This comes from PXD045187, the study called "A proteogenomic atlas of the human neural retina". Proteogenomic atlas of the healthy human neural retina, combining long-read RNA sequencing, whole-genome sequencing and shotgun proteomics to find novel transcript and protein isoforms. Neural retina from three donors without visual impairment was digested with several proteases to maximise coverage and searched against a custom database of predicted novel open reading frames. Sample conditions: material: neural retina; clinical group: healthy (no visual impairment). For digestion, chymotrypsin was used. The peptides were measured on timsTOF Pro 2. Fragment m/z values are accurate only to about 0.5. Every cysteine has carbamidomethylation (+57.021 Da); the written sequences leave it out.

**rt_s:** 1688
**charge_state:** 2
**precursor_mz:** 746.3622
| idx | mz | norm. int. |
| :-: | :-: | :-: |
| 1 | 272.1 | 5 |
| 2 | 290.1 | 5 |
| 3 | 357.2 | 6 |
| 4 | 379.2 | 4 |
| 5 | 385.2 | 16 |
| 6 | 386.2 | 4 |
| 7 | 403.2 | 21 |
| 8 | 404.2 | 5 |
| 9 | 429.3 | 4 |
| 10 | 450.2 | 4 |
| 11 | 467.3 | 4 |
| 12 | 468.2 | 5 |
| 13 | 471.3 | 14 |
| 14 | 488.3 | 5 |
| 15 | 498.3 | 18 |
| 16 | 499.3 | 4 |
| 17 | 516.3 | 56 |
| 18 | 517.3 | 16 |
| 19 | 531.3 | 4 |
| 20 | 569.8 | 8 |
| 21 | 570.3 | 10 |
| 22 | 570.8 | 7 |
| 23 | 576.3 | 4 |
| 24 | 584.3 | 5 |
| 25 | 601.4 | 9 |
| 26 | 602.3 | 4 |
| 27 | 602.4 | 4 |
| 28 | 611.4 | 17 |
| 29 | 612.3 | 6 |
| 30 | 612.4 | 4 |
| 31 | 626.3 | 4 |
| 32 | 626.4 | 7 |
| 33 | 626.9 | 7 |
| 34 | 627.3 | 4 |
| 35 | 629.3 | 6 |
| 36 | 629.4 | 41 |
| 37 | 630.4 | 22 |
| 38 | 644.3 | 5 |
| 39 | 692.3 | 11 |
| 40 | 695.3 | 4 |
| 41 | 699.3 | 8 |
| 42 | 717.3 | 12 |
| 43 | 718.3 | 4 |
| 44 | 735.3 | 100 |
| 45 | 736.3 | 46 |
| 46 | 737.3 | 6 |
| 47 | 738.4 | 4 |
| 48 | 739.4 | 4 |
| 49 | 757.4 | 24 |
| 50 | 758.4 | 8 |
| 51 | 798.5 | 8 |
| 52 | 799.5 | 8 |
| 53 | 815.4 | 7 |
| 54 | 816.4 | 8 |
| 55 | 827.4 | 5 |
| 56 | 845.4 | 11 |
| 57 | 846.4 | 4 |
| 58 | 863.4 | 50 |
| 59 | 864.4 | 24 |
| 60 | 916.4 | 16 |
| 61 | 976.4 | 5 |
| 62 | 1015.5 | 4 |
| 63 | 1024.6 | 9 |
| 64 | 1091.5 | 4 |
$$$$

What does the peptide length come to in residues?
Length: 15 residues.

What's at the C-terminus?
Aspartate [D].

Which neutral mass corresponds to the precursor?
The m/z less the proton mass (1.00728), all multiplied by 2, is 1490.710 Da.

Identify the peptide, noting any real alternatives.
SDSLLIQPTSAGSTD [0.99]

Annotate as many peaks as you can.
ion	m/z
y4+	379.2
y5+	450.2
y8+	735.3
y9+	863.4
y10+	976.4
b3+	290.1
b4+	403.2
b5+	516.3
b6+	629.4
b7+	757.4
y8-H2O+	717.3
y9-H2O+	845.4
b3-H2O+	272.1
b4-H2O+	385.2
b5-H2O+	498.3
b6-H2O+	611.4
b10-H2O+	1024.6
a5+	488.3
a6+	601.4
b4+ iso1	404.2
b5+ iso1	517.3
b6-H2O+ iso1	612.3
b6+ iso1	630.4
y8-H2O+ iso1	718.3
y8+ iso1	736.3
b7+ iso1	758.4
y9+ iso1	864.4

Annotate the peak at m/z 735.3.
The ion at m/z 735.3 is y8+, corresponding to the last 8 residues (PTSAGSTD), charge 1+.